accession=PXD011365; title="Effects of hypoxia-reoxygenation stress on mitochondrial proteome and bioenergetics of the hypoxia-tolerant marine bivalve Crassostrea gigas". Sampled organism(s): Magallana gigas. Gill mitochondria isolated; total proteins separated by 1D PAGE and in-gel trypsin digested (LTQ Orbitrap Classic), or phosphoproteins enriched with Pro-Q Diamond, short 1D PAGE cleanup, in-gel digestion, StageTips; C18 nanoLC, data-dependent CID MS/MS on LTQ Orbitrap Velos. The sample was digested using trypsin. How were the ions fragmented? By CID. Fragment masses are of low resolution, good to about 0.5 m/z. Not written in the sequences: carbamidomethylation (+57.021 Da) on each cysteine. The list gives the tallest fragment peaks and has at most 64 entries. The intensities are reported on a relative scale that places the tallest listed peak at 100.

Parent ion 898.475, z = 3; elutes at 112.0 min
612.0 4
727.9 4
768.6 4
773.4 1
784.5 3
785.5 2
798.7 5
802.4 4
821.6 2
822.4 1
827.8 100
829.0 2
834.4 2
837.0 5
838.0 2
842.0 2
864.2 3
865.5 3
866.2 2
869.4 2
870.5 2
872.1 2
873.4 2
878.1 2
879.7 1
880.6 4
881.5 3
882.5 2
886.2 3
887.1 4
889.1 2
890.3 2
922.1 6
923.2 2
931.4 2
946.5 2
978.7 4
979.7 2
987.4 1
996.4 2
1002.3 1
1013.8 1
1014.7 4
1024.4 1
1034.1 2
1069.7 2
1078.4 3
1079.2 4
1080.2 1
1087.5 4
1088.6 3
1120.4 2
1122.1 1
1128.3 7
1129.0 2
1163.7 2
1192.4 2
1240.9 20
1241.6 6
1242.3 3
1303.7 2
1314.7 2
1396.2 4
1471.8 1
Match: VNPGAVEALAVHPTDPDKFLIGYNR
Confidence: 99%
Alternatives: -
Formula: C122H189N33O36
Measured neutral mass: 2692.403 Da
Matched peaks:
827.8: y23+++
1240.9: y23++
1128.3: y20++
922.1: y16++
837.0: y14++
612.0: y10++
978.7: y17++
768.6: y13++
1192.4: y22++